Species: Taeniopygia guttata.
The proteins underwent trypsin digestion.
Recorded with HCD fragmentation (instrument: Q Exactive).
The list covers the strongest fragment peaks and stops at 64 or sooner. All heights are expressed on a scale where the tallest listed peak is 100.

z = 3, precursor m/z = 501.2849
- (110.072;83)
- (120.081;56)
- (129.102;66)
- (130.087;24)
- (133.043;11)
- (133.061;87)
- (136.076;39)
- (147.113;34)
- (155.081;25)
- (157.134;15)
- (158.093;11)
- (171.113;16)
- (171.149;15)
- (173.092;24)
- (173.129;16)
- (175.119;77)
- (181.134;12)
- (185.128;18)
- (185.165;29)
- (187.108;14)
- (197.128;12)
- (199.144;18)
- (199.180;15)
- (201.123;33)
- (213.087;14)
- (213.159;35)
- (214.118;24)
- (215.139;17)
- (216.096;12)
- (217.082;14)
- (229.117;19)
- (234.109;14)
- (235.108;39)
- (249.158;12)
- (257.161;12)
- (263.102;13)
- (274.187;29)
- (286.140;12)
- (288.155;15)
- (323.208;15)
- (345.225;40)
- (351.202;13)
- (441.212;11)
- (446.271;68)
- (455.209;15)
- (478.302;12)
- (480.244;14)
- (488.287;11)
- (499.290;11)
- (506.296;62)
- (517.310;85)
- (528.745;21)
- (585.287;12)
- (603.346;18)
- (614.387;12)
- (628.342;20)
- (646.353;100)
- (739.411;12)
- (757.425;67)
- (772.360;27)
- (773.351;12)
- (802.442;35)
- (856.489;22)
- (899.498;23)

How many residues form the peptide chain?
Peptide length = 14 residues.

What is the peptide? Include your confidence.
KYTLPPGVEATAVR 99%

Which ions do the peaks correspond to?
y6 at 646.353; y5 at 517.310; y1 at 175.119; y4 at 446.271; b7 at 757.425; b4 at 506.296; y3 at 345.225; imm(Y) at 136.076; y8 at 802.442; int(VE-CO) at 201.123; y2 at 274.187; int(PG) at 155.081; int(AT) at 173.092; y9 at 899.498; b8 at 856.489; y6-H2O at 628.342; int(VE) at 229.117; b5 at 603.346; int(TL) at 215.139; int(AV) at 171.113; int(PPGVE) at 480.244; int(PPGV) at 351.202; y2-NH3 at 257.161; b7-H2O at 739.411; int(TL-H2O) at 197.128; a4 at 478.302; int(GVE) at 286.140; y1-NH3 at 158.093; b4-H2O at 488.287

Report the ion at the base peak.
The identity of the m/z 646.353 peak is y6: the last 6 residues (EATAVR), charge 1+.

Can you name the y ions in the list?
y1, y2, y3, y4, y5, y6, y8 and y9.

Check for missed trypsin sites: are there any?
Missed after K1; count 1.

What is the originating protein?
Heat shock protein beta-1 (HSPB1, H0Z2A1), residues 137 to 150.